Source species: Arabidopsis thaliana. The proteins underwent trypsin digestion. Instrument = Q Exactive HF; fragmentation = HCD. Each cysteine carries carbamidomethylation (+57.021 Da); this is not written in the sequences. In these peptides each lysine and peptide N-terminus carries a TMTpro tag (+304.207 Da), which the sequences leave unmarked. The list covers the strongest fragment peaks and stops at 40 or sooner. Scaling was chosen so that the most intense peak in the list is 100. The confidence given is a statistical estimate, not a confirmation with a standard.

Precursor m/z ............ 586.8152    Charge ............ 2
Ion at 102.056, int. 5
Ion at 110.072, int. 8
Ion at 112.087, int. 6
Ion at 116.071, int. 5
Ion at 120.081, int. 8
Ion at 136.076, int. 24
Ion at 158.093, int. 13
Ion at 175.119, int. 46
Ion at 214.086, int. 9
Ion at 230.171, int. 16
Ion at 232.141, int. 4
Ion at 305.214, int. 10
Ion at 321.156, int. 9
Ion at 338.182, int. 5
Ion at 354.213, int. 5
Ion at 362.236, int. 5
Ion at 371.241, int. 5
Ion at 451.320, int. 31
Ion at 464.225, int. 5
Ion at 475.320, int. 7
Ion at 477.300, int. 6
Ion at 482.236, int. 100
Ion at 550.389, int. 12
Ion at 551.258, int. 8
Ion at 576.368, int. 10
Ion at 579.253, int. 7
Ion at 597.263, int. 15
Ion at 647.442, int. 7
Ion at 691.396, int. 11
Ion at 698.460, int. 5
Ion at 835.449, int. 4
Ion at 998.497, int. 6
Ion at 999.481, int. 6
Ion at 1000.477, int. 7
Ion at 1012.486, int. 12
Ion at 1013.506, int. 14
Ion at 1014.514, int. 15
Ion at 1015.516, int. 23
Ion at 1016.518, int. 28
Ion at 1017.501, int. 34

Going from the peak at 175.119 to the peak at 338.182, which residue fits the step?
Gap of 163.063 observed, consistent with residue mass 163.063 for tyrosine (Y).

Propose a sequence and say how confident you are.
GLTN(+0.98)GSYR
Posterior probability: 99%

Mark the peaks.
112.087 → Imm-R-17
136.076 → Imm-Y
158.093 → y1-17
175.119 → y1
305.214 → whole tag
321.156 → y2-17
338.182 → y2
362.236 → b1
464.225 → y4-18
475.320 → b2
482.236 → y4
576.368 → b3
579.253 → y5-18
597.263 → y5
691.396 → b4
835.449 → b6

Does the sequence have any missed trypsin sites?
None present.

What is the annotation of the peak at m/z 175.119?
m/z 175.119 is y1: the last residue (R), charge 1+.